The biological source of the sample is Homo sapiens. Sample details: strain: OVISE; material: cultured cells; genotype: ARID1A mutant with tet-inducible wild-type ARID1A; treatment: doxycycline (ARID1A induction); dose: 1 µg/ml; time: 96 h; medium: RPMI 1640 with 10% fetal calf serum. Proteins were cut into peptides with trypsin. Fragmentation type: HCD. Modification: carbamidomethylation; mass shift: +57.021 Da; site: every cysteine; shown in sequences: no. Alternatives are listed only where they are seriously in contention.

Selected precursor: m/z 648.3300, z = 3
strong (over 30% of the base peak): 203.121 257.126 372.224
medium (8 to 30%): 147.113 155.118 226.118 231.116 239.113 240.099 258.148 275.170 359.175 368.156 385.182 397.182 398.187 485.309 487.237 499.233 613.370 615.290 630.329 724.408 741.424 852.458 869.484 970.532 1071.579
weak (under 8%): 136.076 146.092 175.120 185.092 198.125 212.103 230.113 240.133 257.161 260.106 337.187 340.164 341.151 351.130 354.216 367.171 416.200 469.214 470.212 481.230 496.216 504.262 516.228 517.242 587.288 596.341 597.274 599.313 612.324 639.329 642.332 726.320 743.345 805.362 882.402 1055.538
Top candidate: VMQQQQQTTQQQLPQK as its M+1 isotope (probable)
Chemical formula: C80H136N26O28S | Monoisotopic mass: 1940.9738 Da | Bond coverage: 14 of 15 | Protein match: Splicing factor 3A subunit 1 (SF3A1, Q15459) | Protein positions: 116-131 | Species: Homo sapiens
Assignments: 147.113 = y1 | 198.125 = internal PQ-CO | 203.121 = a2 | 212.103 = internal QT-H2O | 226.118 = internal PQ | 230.113 = internal QT | 231.116 = b2 | 257.126 = internal QQ | 257.161 = y2-H2O | 258.148 = y2-NH3 | 260.106 = internal MQ | 275.170 = y2 | 354.216 = y3-H2O | 359.175 = b3 | 372.224 = y3 | 385.182 = internal QQQ | 470.212 = b4-NH3 | 485.309 = y4 | 487.237 = b4 | 596.341 = y5-NH3 | 613.370 = y5 | 615.290 = b5 | 726.320 = b6-NH3 | 741.424 = y6 | 743.345 = b6 | 852.458 = y7-NH3 | 869.484 = y7 | 970.532 = y8 | 1071.579 = y9